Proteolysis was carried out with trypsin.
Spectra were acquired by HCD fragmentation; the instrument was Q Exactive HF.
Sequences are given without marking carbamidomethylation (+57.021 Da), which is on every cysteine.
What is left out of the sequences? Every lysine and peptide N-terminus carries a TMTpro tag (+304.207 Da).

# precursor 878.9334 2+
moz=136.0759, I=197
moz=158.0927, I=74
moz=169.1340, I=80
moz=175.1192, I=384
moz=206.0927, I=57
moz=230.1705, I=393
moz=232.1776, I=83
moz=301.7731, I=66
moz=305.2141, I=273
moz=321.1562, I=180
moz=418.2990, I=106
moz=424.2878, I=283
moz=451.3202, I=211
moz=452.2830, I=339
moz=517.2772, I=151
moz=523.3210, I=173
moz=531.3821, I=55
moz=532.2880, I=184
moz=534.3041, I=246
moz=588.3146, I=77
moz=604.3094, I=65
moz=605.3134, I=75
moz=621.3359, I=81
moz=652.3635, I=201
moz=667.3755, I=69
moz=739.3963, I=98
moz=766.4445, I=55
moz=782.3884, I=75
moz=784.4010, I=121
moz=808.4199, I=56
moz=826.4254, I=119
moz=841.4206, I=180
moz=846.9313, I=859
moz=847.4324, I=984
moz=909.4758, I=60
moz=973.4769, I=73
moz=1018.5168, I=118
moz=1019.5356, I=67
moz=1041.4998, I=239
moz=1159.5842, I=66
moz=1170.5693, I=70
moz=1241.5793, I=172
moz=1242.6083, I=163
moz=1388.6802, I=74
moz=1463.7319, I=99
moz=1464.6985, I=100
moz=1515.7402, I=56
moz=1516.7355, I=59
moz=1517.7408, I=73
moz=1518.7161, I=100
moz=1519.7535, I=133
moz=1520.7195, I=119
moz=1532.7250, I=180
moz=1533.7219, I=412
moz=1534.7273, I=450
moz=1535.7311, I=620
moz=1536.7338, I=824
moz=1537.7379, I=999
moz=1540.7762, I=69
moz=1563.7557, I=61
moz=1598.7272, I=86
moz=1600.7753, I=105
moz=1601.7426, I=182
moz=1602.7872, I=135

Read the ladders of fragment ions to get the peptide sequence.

The precursor ion at m/z 878.9334 carries charge 2+, so its neutral mass is 1755.852 Da.

Series: y; read from: C-terminus; start: water plus a proton (19.018):
y1 175.1192: +156.1014 = R
y 534.3041: +359.1849 = an unresolved gap
y 621.3359: +87.0318 = S
y 784.4010: +163.0651 = Y
Last y -> MH+ (whole peptide): 972.46 = an unresolved gap

b ladder, starting at 1.007 for a proton, read from the N-terminus:
b1 452.2830: +451.2757 = F with the terminal +304.21
b2 523.3210: +71.0380 = A
b3 652.3635: +129.0425 = E
b4 739.3963: +87.0328 = S
b5 826.4254: +87.0291 = S

Across the two ladders, b 826.4254 to the complement of y 784.4010: 147.04 = M(+15.99)

So far the sequence reads FAESSM[Oxidation]YS[gap 359.1849]R, with masses in place of the unread parts.

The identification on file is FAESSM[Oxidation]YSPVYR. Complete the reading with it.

PVY weighs 359.185, for the gap of 359.1849.
The whole peptide comes to 1755.846 Da, against 1755.852 measured.

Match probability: 0.99
Ions assigned: immonium Y = 136.0759, y1-NH3+ = 158.0927, y1+ = 175.1192, whole tag = 305.2141, y2-NH3+ = 321.1562, a1+ = 424.2878, b1+ = 452.2830, y4-NH3+ = 517.2772, b2+ = 523.3210, y4+ = 534.3041, y5-NH3+ = 604.3094, y5+ = 621.3359, b3+ = 652.3635, b4+ = 739.3963, y6+ = 784.4010, b5-H2O+ = 808.4199, b5+ = 826.4254, p-CH4SO++ = 846.9313, p-CH4SO++ isotope = 847.4324, y9-CH4SO+ = 1041.4998, y11-CH4SO+ = 1241.5793